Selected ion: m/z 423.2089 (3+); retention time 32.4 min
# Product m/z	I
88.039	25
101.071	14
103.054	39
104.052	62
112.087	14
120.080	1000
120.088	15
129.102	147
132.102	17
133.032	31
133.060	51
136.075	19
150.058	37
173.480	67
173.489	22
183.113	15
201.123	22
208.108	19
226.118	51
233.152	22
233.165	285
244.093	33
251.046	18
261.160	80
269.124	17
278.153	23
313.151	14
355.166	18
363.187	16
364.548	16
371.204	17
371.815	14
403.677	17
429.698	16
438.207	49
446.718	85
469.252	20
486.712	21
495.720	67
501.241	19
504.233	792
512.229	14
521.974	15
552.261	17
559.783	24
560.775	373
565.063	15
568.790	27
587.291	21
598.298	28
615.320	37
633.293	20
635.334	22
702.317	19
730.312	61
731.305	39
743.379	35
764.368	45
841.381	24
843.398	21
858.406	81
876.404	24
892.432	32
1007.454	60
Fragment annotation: 88.039 = Imm-D, 101.071 = Imm-Q, 104.052 = Imm-M, 112.087 = Imm-R-NH3, 120.080 = Imm-F, 150.058 = y1+, 233.165 = a2+, 244.093 = internal-DQ, 261.160 = b2+, 278.153 = y2+, 438.207 = y7-NH3++, 446.718 = y7++, 495.720 = y8-NH3++, 501.241 = internal-QERS, 504.233 = y8++, 552.261 = y9-NH3++, 559.783 = b9++, 560.775 = y9++, 633.293 = b5+, 635.334 = y5+, 764.368 = y6+, 858.406 = b7-H2O+, 892.432 = y7+, 1007.454 = y8+
Top candidate: FLDQERSNKM
Assignment confidence: confident, 99%
Elemental formula: C53H86N16O18S
Cleavages seen: 7 of 9
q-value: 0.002
Source protein: Nuclear speckle splicing regulatory protein 1 (NSRP1, Q9H0G5)
Location: 466-475
Precursor neutral mass: 1266.605 Da

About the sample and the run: The sample material stems from Homo sapiens. The peptides were analyzed without enzymatic digestion. Instrument used: Orbitrap Fusion. Fragmentation used: HCD.